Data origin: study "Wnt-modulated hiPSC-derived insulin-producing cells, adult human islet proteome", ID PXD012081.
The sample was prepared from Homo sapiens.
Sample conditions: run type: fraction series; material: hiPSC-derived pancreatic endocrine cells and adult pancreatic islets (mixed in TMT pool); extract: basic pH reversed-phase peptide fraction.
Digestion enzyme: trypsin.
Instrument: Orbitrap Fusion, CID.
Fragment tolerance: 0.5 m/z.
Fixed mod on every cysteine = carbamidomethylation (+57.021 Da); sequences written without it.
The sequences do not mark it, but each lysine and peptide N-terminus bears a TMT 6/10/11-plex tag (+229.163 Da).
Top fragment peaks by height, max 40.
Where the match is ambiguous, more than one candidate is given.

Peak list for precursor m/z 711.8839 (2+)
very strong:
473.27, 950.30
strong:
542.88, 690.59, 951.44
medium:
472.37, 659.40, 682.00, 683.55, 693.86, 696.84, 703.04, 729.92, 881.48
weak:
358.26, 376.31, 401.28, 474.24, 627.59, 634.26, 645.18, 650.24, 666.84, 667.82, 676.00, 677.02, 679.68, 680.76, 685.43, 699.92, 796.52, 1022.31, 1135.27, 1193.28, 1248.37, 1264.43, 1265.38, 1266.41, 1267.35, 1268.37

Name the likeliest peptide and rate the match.
GADPLIGTMYR (almost certain, 98%)

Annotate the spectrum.
- 950.30: y8
- 473.27: b3
- 951.44: y8 isotope
- 703.04: precursor-H2O 2+
- 683.55: b5
- 474.24: b3 isotope
- 796.52: b6
- 358.26: b2

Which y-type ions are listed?
y8.

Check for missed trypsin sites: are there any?
Missed sites: 0.